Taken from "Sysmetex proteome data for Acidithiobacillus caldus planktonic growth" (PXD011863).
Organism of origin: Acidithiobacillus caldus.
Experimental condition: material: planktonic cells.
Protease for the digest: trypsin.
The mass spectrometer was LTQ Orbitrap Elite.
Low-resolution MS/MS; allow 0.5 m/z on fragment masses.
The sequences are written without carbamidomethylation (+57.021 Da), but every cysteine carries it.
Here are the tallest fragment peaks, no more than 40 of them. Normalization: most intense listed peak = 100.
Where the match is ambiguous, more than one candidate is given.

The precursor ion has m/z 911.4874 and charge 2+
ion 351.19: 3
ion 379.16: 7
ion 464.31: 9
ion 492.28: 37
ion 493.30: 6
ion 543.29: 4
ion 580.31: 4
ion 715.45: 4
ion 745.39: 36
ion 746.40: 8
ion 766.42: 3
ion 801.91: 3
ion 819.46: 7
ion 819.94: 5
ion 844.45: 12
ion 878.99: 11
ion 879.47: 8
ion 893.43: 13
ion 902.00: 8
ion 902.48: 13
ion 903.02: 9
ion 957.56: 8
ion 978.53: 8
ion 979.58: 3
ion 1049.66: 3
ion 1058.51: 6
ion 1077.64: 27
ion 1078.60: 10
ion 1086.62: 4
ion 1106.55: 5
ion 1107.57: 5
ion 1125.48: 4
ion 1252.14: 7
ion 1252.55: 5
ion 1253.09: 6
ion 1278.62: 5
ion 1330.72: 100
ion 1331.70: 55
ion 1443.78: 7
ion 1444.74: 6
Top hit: LAGHLPFEIVPGEGMVR (0.90)
Calculated monoisotopic mass: 1820.9607 Da
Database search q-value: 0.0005
Neutral mass: 1820.960 Da
Residues whose order the peaks leave open: L1-A2, G3-H4, P6-F7, P11-R17
Peak annotations:
  351.19 a4
  379.16 b4
  464.31 a5
  492.28 b5
  493.30 b5 isotope
  745.39 y7
  746.40 y7 isotope
  819.46 y15 2+
  844.45 y8
  902.48 precursor-H2O 2+
  957.56 y9
  978.53 b9
  979.58 b9 isotope
  1049.66 a10
  1077.64 b10
  1078.60 b10 isotope
  1086.62 y10
  1330.72 y12
  1331.70 y12 isotope
  1443.78 y13
  1444.74 y13 isotope